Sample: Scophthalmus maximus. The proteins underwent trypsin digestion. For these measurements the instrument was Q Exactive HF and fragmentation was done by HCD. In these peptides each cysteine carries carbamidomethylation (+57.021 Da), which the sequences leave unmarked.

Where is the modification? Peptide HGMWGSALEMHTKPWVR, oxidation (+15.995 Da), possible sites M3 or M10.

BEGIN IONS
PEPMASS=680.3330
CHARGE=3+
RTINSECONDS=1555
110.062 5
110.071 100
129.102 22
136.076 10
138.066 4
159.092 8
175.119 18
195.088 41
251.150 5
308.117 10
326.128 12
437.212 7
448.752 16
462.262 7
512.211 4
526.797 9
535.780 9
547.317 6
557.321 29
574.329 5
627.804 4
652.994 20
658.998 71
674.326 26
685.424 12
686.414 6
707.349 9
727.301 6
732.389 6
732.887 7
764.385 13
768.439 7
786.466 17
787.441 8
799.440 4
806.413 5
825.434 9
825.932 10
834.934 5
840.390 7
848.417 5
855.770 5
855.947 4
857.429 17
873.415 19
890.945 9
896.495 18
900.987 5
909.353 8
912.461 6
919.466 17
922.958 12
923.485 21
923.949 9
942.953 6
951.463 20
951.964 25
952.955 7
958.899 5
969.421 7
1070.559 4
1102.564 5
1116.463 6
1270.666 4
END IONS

Result: site M10, HGMWGSALEM[Oxidation]HTKPWVR. What is seen for b3 at 326.128, y13^2 at 764.385 and y14^2 at 857.429 fits M10 and does not fit M3.

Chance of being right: 0.99
Fragment ions:
- Imm-H, 110.071
- precursor-CH4SO^3, 658.998
- b2, 195.088
- y4, 557.321
- precursor-H2O^3, 674.326
- y16^2 M+1, 951.964
- y16^2, 951.463
- y1, 175.119
- y14^2, 857.429
- y16-CH4SO^2, 919.466
- y6, 786.466
- y13^2, 764.385
- b3, 326.128
- y5, 685.424
- y15^2, 922.958
- y14-CH4SO^2 M+1, 825.932
- b3-H2O, 308.117
- y14-CH4SO^2, 825.434
- y8^2, 535.780
- Imm-W, 159.092
- y6-H2O, 768.439
- b9, 969.421
- b8, 840.390
- y13-CH4SO^2 M+1, 732.887
- y7^2, 462.262
- b10, 1116.463
- b7, 727.301
- y16-NH3^2, 942.953
- y13-CH4SO^2, 732.389
- y14-H2O^2, 848.417
- b4, 512.211
- y8, 1070.559